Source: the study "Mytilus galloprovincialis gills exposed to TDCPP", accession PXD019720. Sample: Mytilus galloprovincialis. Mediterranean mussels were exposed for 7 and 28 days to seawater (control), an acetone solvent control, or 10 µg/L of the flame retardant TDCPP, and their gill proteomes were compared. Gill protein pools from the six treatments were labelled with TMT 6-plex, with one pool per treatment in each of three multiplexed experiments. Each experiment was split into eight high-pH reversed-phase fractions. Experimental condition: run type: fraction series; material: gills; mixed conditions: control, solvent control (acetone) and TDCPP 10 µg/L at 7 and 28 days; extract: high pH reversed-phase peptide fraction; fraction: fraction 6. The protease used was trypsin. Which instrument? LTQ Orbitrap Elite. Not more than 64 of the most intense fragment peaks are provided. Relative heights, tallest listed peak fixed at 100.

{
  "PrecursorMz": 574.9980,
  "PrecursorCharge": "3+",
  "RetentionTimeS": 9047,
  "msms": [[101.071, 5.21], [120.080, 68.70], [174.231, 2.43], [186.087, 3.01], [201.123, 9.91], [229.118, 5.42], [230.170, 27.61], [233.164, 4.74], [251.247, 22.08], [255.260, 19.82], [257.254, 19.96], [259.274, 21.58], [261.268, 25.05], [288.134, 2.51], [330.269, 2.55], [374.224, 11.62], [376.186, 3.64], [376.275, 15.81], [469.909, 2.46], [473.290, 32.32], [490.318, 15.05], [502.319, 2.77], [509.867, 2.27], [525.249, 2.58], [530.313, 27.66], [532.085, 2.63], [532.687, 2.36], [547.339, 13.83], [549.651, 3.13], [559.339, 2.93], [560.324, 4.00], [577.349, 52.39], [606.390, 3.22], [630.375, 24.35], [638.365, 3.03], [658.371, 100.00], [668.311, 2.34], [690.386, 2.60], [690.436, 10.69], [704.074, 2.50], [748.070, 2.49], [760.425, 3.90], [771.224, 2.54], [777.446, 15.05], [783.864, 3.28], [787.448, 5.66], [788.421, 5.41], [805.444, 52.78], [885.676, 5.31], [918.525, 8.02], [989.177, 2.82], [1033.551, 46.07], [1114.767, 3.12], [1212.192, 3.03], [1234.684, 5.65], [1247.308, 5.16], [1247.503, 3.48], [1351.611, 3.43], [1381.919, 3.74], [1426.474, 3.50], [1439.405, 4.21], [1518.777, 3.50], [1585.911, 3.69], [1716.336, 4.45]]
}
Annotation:
376.275 → y1
490.318 → y2
577.349 → y3
690.436 → y4
374.224 → b2
473.290 → b3
530.313 → b4
658.371 → b5
805.444 → b6
918.525 → b7
1033.551 → b8
559.339 → y3-H2O
560.324 → y3-NH3
787.448 → y5-H2O
502.319 → a4
630.375 → a5
777.446 → a6
186.087 → internal-GQ
201.123 → internal-LS
229.118 → internal-LD
376.186 → internal-FLD
101.071 → immonium Q
120.080 → immonium F
230.170 → cleaved tag
Possible peptides:
1) (tmt)-GSVGQFLDLSNK(tmt)	confident
Mods: a TMT 6/10/11-plex tag on the N-terminus and a TMT 6/10/11-plex tag on K12
Explained intensity: 70%
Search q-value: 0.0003